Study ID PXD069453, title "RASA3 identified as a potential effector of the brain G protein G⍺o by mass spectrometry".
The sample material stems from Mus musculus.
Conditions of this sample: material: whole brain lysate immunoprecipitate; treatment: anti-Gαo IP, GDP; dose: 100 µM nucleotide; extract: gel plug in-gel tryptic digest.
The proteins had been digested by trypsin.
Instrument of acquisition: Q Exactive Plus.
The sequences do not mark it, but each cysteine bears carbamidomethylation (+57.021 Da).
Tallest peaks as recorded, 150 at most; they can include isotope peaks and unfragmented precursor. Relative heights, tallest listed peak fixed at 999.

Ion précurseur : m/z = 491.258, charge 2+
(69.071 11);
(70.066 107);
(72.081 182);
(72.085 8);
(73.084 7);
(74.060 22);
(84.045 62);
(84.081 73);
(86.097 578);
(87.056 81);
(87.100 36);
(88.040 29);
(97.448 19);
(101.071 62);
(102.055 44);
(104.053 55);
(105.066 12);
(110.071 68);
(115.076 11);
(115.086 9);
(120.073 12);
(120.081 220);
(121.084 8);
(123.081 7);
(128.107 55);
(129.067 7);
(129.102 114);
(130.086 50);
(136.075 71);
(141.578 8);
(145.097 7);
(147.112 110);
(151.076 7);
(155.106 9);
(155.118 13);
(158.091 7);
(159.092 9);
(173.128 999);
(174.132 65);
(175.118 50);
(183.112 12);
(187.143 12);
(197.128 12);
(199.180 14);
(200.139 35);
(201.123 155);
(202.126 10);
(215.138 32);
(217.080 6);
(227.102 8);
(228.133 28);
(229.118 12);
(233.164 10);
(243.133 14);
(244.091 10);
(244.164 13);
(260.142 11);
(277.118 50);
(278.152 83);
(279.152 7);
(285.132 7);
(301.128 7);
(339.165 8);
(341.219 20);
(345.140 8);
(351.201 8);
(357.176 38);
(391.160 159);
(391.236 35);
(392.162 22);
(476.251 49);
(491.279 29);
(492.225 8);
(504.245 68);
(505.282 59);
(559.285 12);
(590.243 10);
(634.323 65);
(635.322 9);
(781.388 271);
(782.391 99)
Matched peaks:
147.11 → y1 +K
278.15 → y2 +M
391.24 → y3 +L
505.28 → y4 +N
634.32 → y5 +E
781.39 → y6 +F
201.12 → b2 +SI
129.10 → y1-H2O
130.09 → y1-NH3
260.14 → y2-H2O
183.11 → b2-H2O
173.13 → a2
200.14 → int(NL-CO)
228.13 → int(NL)
244.09 → int(EN)
277.12 → int(FE)
339.17 → int(ENL-H2O)
357.18 → int(ENL)
391.16 → int(FEN)
504.25 → int(IFEN)
84.05 → imm E-H2O
84.08 → imm K-NH3
86.10 → imm L/I
87.06 → imm N
102.06 → imm E
104.05 → imm M
120.08 → imm F
87.10 → imm L/I isotope
121.08 → imm F isotope
174.13 → a2 isotope
202.13 → b2 isotope
279.15 → y2 isotope
392.16 → int(FEN) isotope
635.32 → y5 isotope
782.39 → y6 isotope
Peptide: SIFENLMK - 0.99
Backbone bonds with an ion: 6 of 7
Measured neutral mass: 980.501 Da
Order taken from the database: S1-I2